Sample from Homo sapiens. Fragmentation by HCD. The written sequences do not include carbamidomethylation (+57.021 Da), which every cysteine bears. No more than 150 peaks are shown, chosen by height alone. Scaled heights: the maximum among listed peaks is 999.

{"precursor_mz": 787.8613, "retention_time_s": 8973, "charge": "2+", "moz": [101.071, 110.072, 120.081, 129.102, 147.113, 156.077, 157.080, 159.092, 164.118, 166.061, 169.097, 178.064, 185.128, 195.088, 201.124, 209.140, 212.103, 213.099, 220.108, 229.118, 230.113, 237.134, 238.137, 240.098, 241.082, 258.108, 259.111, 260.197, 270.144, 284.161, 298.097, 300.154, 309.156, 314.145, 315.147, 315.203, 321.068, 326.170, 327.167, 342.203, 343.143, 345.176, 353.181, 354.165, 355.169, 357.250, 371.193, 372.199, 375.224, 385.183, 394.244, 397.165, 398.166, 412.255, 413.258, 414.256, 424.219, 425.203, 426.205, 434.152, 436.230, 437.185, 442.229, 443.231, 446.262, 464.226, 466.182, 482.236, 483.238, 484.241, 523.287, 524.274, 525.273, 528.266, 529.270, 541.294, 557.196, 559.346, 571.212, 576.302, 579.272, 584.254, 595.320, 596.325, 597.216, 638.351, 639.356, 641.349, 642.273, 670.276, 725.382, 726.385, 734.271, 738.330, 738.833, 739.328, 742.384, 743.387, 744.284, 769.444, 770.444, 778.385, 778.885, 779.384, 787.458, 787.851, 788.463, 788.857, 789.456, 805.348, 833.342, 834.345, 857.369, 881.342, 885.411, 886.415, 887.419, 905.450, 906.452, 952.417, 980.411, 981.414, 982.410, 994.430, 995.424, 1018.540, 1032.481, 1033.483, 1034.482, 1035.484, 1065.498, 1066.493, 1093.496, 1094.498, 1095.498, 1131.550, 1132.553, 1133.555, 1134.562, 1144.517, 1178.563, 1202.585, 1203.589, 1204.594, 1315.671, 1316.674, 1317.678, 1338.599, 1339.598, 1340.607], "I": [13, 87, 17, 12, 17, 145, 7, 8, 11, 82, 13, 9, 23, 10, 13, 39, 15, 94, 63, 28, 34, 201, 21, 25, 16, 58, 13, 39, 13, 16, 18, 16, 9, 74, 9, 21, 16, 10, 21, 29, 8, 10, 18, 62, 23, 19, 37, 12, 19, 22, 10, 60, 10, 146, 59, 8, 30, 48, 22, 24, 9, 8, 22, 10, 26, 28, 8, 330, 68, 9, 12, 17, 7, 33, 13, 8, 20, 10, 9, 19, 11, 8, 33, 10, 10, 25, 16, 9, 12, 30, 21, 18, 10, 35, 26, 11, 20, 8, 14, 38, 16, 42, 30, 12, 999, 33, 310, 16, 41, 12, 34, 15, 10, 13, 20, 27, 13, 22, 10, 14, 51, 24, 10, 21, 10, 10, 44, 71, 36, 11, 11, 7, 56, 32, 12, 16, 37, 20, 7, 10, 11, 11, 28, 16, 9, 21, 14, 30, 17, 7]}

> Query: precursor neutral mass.
(m/z − 1.00728) × 2 = 1573.708 Da.

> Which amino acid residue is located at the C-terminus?
Histidine, i.e. H.

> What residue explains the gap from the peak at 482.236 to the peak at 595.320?
For a gap of 113.084, the match is leucine or isoleucine (L/I), with residue mass 113.084.

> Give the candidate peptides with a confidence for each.
VHCCLYFIPATGH, 90%

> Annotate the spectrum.
482.236 (y5) | 237.134 (b2) | 156.077 (y1) | 213.099 (y2) | 110.072 (imm. H) | 314.145 (y3) | 483.238 (y5 isotope) | 397.165 (b3) | 1093.496 (b8) | 980.411 (b7) | 209.140 (a2) | 738.330 (y12++) | 833.342 (b6) | 230.113 (internal ATG) | 595.320 (y6) | 1094.498 (b8 isotope) | 670.276 (b5) | 1338.599 (y11) | 464.226 (y5-H2O) | 738.833 (y12++ isotope) | 981.414 (b7 isotope) | 434.152 (internal CCL) | 905.450 (y8) | 385.183 (y4) | 238.137 (b2 isotope) | 327.167 (internal PATG) | 557.196 (b4) | 742.384 (y7) | 298.097 (internal HC) | 120.081 (imm. F) | 1339.598 (y11 isotope) | 321.068 (internal CC) | 834.345 (b6 isotope) | 212.103 (internal ATG-H2O) | 952.417 (a7) | 169.097 (internal PA) | 270.144 (internal PAT) | 1095.498 (b8 2nd isotope) | 805.348 (a6) | 1178.563 (y10) | 739.328 (y12++ 2nd isotope) | 1065.498 (a8) | 597.216 (internal CCLY) | 596.325 (y6 isotope) | 906.452 (y8 isotope) | 195.088 (y2-H2O) | 1018.540 (y9) | 398.166 (b3 isotope) | 982.410 (b7 2nd isotope) | 484.241 (y5 2nd isotope) | 571.212 (internal HCCL) | 315.147 (y3 isotope) | 584.254 (internal CLYF) | 743.387 (y7 isotope) | 437.185 (internal CLY) | 1066.493 (a8 isotope) | 157.080 (y1 isotope) | 1340.607 (y11 2nd isotope)

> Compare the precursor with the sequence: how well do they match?
Calc. m/z 787.8658, error -5.7 ppm.

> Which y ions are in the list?
y1, y2, y3, y4, y5, y6, y7, y8, y9, y10, y11 and y12.

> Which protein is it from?
Septin-9 (SEPTIN9, Q9UHD8), residues 408 to 420.